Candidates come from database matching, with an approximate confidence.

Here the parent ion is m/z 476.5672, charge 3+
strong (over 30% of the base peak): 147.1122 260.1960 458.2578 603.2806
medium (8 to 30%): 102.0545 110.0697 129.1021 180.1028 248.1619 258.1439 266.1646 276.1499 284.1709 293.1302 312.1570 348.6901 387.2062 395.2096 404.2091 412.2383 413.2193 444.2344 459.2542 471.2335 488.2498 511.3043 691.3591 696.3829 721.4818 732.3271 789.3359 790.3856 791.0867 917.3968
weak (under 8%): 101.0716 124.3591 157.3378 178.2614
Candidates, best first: {"RETTDEGQVQHK": "99%"}
Mods: none
Precursor error: -0.2 ppm
Intensity explained: 61%
Bond coverage: 9 of 11
Residues the ladder does not order: R1-T3
Peaks accounted for:
- 147.11: y1
- 284.17: y2
- 412.24: y3
- 511.30: y4
- 696.38: y6
- 348.69: y6 2+
- 413.22: y7 2+
- 387.21: b3
- 488.25: b4
- 603.28: b5
- 732.33: b6
- 789.34: b7
- 917.40: b8
- 129.10: y1-H2O
- 266.16: y2-H2O
- 395.21: y3-NH3
- 404.21: y7-H2O 2+
- 293.13: b5-H2O 2+
- 101.07: imm Q
- 102.05: imm E
- 110.07: imm H

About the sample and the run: Sample conditions: organism: Saccharomyces cerevisiae. Proteolysis: trypsin. MS2 fragmentation method: HCD.